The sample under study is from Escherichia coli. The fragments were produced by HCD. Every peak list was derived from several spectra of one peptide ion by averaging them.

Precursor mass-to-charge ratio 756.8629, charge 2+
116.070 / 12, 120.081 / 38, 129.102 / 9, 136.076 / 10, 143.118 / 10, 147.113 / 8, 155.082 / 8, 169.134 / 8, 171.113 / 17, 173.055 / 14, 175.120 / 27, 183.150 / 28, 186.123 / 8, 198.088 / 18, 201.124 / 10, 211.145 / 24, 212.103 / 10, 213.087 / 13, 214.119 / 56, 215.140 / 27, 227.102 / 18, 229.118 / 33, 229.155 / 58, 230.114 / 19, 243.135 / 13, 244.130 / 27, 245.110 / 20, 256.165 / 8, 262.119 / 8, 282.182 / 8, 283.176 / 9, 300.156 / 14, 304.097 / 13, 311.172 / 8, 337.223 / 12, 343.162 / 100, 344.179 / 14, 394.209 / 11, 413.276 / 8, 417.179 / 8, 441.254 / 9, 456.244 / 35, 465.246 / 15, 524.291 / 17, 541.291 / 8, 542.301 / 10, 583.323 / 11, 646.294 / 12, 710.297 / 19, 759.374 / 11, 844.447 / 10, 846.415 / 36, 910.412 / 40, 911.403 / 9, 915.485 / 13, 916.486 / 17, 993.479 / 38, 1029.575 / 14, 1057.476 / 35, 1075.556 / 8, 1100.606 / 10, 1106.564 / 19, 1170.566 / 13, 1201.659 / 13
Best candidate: [Carbamyl]-AVELFSLM[Oxidation]MQER
Est. probability: 50%
Other candidates: [Carbamyl]-AVELFSLMM[Oxidation]QER [50%]
The fragments leave the site open.
Protein match: Ribonucleoside-diphosphate reductase 1 subunit alpha (nrdA, P00452)
Position in protein: 395-406
Species: Escherichia coli
What each peak is for the leading candidate: 120.081 is imm(F), 175.120 is y1, 186.123 is a2, 214.119 is b2, 343.162 is b3, 456.244 is b4, 646.294 is y5-CH4SO, 710.297 is y5, 759.374 is y6-CH4SO, 846.415 is y7-CH4SO, 910.412 is y7, 911.403 is y7 13C, 993.479 is y8-CH4SO, 1057.476 is y8, 1106.564 is y9-CH4SO, 1170.566 is y9